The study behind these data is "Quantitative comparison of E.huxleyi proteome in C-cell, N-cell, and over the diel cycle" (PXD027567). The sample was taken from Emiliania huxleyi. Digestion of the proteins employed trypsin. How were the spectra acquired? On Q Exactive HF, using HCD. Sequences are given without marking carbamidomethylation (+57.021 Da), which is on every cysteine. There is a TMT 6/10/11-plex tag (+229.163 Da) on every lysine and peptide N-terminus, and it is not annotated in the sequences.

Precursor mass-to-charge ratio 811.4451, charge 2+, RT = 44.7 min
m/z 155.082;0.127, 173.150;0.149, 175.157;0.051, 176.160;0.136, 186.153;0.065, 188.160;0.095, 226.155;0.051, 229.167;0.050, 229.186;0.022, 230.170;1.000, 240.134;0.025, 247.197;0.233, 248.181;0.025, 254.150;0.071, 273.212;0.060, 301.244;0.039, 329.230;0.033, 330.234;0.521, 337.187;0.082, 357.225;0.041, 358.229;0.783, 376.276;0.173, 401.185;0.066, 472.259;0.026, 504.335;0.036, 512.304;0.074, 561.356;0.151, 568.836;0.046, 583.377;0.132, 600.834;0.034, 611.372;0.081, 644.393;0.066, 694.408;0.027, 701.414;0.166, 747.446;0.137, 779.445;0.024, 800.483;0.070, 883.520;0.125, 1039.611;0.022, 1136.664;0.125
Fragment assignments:
| m/z | ion |
|---|---|
| 230.170 | whole tag |
| 358.229 | b1 |
| 330.234 | a1 |
| 376.276 | y1 |
| 701.414 | y5-CH4SO |
| 561.356 | y3 |
| 583.377 | a4 |
| 611.372 | b4 |
| 512.304 | b3 |
| 254.150 | internal PGV |
| 800.483 | y6-CH4SO |
| 644.393 | y4-CH4SO |
| 401.185 | internal PGVM(+15.99) |
| 504.335 | y2 |
| 694.408 | b5-CH4SO |
| 779.445 | precursor-CH4SO++ |
Top hit: QPGVM(+15.99)VGM(+15.99)GQK
Confidence in the match: secure, 99%
Chemical formula: C63[13C]8H122N16[15N]2O20S2
Calculated monoisotopic mass: 1620.8733 Da
Mass error: +1.4 ppm
Bond coverage: 6 of 10
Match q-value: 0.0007
Order not fixed by the main ion series: P2-G3, M5-M8